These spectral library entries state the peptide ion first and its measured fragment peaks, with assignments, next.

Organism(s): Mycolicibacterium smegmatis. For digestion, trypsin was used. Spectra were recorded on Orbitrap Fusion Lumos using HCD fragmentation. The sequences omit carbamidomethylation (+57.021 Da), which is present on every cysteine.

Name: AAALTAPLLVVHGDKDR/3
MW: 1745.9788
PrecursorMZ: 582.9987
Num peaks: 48
143.081 25 b2
143.117 13
159.076 10
169.096 14 internal AP
175.118 10 y1
187.107 21
211.143 12 internal PL
214.118 42 b3
215.102 16
219.148 12
247.143 13
299.206 13
339.202 9
358.183 20
362.169 13
376.226 11
380.192 8
389.172 14
410.237 7 b5-H2O
423.295 10 internal PLLV
426.262 6
475.757 9
547.775 11
571.344 12
590.286 11 y5
624.854 100 y11(2+)
654.388 15
660.372 34 y12(2+)
703.369 26
704.373 31
710.897 65 y13(2+)
715.360 29
727.346 28 y6
802.434 13
802.958 10 y15(2+)
803.449 38
821.440 13
826.412 20 y7
919.533 12
925.480 25 y8
950.509 34
979.506 10
1033.566 9
1038.564 12 y9
1039.565 12 y9+i
1248.696 12 y11
1327.127 8
1728.405 8
ID confidence: high

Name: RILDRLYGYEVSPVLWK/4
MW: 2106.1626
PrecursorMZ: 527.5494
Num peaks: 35
156.612 3
157.096 3
158.651 3
169.133 5 internal PV-CO
195.137 3
197.128 5 internal PV
233.164 15
239.000 4
243.755 4
310.212 7 internal PVL
315.181 5 y2-H2O
321.702 23 y5(2+)
333.191 9 y2
357.699 6
446.275 10 y3
465.783 4 b7(2+)
489.262 6 b12(3+)
494.290 13 b8(2+)
496.294 5 internal PVLW
562.323 10
575.820 32 b9(2+)
640.341 100 b10(2+)
642.394 31 y5
689.876 33 b11(2+)
724.387 12 b12-H2O(2+)
729.425 18 y6
733.392 8 b12(2+)
794.364 32
828.492 4 y7
925.685 4
941.431 6
968.588 4
1382.835 4
1392.484 4
1927.246 5
ID confidence: high